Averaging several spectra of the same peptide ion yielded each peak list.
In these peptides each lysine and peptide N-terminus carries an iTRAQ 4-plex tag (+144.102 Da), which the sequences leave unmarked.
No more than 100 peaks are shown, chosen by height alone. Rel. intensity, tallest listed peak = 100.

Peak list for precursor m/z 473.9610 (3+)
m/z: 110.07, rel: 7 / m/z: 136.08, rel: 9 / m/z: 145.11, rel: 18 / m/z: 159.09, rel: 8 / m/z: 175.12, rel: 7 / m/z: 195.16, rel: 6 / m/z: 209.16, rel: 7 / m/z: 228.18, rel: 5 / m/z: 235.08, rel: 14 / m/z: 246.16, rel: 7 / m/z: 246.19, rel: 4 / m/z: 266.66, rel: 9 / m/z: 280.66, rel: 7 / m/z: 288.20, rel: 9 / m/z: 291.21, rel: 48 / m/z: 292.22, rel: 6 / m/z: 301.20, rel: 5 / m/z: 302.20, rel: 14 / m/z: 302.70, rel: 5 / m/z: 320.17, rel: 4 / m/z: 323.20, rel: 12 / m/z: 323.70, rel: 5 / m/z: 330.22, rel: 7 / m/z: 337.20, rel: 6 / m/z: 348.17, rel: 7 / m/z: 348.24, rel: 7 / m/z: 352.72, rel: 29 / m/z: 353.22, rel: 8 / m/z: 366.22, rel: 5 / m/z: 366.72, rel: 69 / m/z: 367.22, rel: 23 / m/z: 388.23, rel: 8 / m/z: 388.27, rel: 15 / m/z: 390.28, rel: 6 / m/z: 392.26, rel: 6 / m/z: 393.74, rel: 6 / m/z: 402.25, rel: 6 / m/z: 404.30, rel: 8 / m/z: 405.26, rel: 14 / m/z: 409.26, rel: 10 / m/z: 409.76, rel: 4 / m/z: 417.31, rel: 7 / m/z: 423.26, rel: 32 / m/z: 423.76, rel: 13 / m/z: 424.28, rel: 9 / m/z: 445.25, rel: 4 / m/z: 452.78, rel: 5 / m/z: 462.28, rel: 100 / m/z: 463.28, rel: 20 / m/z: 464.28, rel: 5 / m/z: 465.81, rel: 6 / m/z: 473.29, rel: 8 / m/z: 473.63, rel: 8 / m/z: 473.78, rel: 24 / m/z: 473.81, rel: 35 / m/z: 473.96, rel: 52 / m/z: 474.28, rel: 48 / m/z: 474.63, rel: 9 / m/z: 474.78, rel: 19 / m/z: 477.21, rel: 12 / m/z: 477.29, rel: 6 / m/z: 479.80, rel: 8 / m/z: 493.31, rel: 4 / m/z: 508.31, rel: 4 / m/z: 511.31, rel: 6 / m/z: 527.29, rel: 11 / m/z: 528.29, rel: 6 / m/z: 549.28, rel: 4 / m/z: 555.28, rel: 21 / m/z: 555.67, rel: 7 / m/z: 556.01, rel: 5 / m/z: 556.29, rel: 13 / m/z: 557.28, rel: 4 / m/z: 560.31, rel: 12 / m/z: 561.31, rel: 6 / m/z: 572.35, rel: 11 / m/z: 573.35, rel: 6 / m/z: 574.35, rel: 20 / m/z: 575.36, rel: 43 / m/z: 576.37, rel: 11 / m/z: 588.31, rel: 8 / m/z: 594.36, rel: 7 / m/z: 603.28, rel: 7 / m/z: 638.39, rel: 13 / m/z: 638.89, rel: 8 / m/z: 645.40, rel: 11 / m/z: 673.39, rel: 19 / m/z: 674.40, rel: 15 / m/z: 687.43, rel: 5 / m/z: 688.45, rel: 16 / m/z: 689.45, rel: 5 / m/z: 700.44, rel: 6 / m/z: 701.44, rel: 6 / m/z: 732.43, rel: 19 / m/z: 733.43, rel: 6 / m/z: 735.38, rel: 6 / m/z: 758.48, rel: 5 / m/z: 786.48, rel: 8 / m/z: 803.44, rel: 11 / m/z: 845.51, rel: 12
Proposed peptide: KWELIGNK (very high, 99%)
Theoretical neutral mass: 1418.8611 Da
Explained intensity: 45%
Cleavages seen: 7 of 7
Interpreted peaks:
- intact tag, 145.11
- imm W, 159.09
- b1²⁺, 209.16
- y1, 291.21
- y1 M+1, 292.22
- b2²⁺, 302.20
- b2²⁺ M+1, 302.70
- b3²⁺, 366.72
- b3²⁺ M+1, 367.22
- y2-NH3, 388.23
- y2, 405.26
- b1, 417.31
- b4²⁺, 423.26
- b4²⁺ M+1, 423.76
- y3-NH3, 445.25
- y3, 462.28
- y3 M+1, 463.28
- p³⁺, 473.96
- b5²⁺, 479.80
- b6²⁺, 508.31
- y4, 575.36
- y4 M+1, 576.37
- y5, 688.45
- y5 M+1, 689.45
- b3, 732.43
- b3 M+1, 733.43
- b4, 845.51

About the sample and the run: Origin (species): Plasmodium falciparum. Tandem mass spectra were obtained by HCD.